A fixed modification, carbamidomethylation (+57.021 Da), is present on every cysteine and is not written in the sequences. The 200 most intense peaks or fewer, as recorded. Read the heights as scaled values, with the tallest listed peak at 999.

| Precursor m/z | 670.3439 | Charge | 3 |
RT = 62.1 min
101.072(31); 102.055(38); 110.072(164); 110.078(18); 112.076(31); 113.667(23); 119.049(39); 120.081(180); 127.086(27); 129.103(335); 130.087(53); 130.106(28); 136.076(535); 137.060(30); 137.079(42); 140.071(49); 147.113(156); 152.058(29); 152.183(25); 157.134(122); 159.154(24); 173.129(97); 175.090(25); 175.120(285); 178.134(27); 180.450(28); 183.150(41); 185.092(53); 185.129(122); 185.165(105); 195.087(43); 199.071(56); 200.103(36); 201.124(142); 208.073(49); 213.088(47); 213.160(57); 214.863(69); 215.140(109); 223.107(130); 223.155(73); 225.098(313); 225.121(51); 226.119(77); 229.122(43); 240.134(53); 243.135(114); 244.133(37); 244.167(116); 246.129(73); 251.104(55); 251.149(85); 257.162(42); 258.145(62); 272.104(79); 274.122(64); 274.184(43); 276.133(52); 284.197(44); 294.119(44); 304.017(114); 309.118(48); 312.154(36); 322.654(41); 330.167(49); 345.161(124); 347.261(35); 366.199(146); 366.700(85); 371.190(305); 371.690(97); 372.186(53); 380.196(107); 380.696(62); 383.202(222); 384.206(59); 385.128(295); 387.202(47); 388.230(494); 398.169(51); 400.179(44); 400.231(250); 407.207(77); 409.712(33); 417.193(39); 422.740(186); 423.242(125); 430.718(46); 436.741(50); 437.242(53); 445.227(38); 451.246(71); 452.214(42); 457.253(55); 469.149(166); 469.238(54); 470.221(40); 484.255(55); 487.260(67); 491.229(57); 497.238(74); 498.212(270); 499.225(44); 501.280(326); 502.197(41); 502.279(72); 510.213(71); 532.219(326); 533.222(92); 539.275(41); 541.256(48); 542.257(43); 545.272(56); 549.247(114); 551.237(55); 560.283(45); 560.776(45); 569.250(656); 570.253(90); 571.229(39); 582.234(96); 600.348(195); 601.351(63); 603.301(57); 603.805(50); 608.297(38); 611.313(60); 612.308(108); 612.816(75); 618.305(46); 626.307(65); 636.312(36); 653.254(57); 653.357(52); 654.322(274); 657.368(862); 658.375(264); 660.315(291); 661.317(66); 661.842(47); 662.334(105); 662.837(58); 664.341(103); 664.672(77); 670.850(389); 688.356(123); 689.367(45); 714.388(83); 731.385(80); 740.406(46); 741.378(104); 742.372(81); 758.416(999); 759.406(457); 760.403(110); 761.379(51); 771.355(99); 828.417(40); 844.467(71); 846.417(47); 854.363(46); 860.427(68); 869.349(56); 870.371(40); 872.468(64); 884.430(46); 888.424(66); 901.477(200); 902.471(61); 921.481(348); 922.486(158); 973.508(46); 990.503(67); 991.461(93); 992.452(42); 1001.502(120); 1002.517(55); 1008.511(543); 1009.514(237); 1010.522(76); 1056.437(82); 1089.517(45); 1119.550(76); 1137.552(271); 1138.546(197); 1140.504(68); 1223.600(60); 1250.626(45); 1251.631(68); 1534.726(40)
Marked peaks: 175.120: y1+, 400.231: y3+, 501.280: y4+, 600.348: y5+, 657.368: y6+, 758.416: y7+, 921.481: y8+, 1008.511: y9+, 1137.552: y10+, 417.193: b3+, 532.219: b4+, 660.315: b5+, 380.196: b6++, 872.468: b7+, 436.741: b7++, 1001.502: b8+, 626.307: b10++, 383.202: y3-NH3+, 484.255: y4-NH3+, 740.406: y7-H2O+, 990.503: y9-H2O+, 1119.550: y10-H2O+, 741.378: b6-H2O+, 371.190: b6-H2O++, 664.341: precursor-H2O+++, 173.129: int VT-CO, 185.165: int VI-CO, 201.124: int VT, 213.160: int VI, 215.140: int IE-CO, 223.107: int SY-CO, 226.119: int PQ, 240.134: int TGV-H2O, 243.135: int IE, 251.104: int SY, 258.145: int TGV, 312.154: int IES-H2O, 330.167: int IES, 101.072: immonium Q, 102.055: immonium E, 136.076: immonium Y, 137.079: immonium Y isotope, 371.690: b6-H2O++ isotope, 380.696: b6++ isotope, 384.206: y3-NH3+ isotope, 437.242: b7++ isotope, 502.279: y4+ isotope, 533.222: b4+ isotope, 601.351: y5+ isotope, 658.375: y6+ isotope, 661.317: b5+ isotope, 664.672: precursor-H2O+++ isotope, 922.486: y8+ isotope, 1009.514: y9+ isotope, 1010.522: y9+ 2nd isotope, 1138.546: y10+ isotope
Candidates, best first:
#1 MREDKVIESYTGVTPQR - confident
Modified residues: none; Chemical formula: C85H141N25O29S; Calculated mass: 2008.0048 Da; Precursor error: +2.5 ppm; Matched intensity: 45%; Backbone bonds with an ion: 13 of 16; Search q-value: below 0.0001; Protein's organism: Helicobacter cinaedi

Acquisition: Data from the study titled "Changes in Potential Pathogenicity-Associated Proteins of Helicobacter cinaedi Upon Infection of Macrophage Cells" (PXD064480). The sample was taken from Helicobacter cinaedi CCUG 18818 = ATCC BAA-847. The sample: strain: ATCC BAA-847. Peptides were produced with trypsin as the protease. The spectra were recorded on Q Exactive HF.